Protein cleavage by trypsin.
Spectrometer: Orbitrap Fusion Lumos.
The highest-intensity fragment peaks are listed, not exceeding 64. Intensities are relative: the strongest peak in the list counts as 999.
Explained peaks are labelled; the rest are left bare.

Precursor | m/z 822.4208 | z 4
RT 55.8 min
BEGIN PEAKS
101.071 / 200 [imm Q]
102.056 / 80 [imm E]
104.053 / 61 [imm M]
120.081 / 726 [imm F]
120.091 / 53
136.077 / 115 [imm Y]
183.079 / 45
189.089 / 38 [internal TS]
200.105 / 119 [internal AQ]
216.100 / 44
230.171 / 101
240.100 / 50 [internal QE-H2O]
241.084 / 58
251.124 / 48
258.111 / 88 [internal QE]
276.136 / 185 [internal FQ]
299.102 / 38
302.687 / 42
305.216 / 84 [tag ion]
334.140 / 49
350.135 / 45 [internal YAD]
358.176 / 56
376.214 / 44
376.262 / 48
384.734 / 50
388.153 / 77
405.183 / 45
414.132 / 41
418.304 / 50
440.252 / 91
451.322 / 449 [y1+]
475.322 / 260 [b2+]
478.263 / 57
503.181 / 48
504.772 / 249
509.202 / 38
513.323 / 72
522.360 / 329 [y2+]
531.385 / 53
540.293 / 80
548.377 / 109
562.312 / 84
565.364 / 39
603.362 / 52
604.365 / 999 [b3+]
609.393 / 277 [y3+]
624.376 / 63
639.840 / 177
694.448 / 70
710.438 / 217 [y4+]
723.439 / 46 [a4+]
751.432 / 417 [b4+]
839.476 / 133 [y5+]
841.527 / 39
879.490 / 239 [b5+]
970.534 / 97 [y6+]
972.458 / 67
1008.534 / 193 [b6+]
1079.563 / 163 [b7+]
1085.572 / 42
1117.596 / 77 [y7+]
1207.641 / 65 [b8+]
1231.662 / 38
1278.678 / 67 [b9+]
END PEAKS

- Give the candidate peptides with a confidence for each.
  {"(tmtpro)-AVEFQEAQAYADDNSLLFMETSAK(tmtpro)": "firm"}

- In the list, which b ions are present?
  b2, b3, b4, b5, b6, b7, b8 and b9.

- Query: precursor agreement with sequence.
  Computed m/z 822.4163, giving +5.5 ppm error.